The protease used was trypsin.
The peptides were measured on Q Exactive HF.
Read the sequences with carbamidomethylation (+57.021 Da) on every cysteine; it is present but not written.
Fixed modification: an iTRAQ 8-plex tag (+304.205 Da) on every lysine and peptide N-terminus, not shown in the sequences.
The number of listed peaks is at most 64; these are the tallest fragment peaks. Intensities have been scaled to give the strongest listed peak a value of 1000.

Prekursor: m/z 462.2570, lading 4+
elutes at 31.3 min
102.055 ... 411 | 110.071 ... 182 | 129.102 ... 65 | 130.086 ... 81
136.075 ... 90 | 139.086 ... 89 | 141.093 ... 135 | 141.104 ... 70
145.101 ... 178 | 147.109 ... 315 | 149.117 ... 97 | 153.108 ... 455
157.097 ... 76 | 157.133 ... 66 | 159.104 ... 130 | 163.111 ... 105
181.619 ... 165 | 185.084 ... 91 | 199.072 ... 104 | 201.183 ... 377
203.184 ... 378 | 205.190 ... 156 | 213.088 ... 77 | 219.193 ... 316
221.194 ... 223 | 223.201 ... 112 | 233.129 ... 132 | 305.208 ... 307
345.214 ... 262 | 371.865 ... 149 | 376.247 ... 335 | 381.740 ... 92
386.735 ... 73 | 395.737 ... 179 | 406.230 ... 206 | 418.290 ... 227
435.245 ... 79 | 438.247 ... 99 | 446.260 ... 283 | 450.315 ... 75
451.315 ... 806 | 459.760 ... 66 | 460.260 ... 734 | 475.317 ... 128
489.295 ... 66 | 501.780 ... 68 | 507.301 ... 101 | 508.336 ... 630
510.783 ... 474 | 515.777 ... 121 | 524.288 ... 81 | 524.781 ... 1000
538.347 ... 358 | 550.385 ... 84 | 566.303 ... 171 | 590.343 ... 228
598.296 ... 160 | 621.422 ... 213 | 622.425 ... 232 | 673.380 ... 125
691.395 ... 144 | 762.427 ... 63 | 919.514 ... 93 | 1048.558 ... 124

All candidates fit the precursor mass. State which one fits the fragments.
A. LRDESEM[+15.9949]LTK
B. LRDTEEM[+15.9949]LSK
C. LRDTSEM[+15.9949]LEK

Answer: B
Compare the matched b and y ions: 3 for A, 10 for B and 4 for C.

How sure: very strong
Peak identities: imm E 102.055 | cleaved tag 305.208 | b(3) 2+ 345.214 | b(4)-H2O 2+ 386.735 | b(4) 2+ 395.737 | b(1) 418.290 | p-CH4SO 4+ 446.260 | y(1) 451.315 | b(5) 2+ 460.260 | b(6)-H2O 2+ 515.777 | b(6) 2+ 524.781 | y(2) 538.347 | b(7) 2+ 598.296 | b(5) 919.514 | b(6) 1048.558